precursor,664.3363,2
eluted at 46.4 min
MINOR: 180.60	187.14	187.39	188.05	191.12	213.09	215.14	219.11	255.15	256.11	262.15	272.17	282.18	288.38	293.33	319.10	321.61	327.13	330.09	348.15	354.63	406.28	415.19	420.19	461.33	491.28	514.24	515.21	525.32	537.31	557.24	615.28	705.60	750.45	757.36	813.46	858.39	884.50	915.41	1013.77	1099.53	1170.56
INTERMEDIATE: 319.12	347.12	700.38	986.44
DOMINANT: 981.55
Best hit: C(cam)WPAIPMSLPR
Conf.: very high
Competing matches: none close
PTMs: carbamidomethylation on C1; Theoretical neutral mass: 1326.6577 Da; Share of listed intensity explained: 66%; Bond coverage: 5 of 10; Protein: Cytochrome P450 monooxygenase-like protein (CTHT_0024550, G0S5E8); Organism: Chaetomium thermophilum; Observed mass: 1326.658 Da
Peak assignments: 981.55 [y9]; 319.12 [a2]; 700.38 [y6]; 347.12 [b2]; 884.50 [y8]; 813.46 [y7]; 282.18 [internal PAI]; 491.28 [y9^2]; 515.21 [b4]; 255.15 [y2-NH3]; 272.17 [y2]
Likely co-fragmented peptide: FAEETGGQALAGGWTHDSR (3+, m/z 663.97): 219.11 [b2]; 262.15 [y2]; 514.24 [y4]; 615.28 [y5]; 858.39 [y7]; 915.41 [y8]; 986.44 [y9]; 1099.53 [y10]; 1170.56 [y11]

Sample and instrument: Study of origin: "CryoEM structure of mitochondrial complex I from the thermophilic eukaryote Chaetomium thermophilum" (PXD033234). The sample under study is from Thermochaetoides thermophila. Experimental condition: material: purified mitochondrial complex I. The sample was digested using trypsin. Run on Orbitrap Fusion Lumos, fragmented with HCD.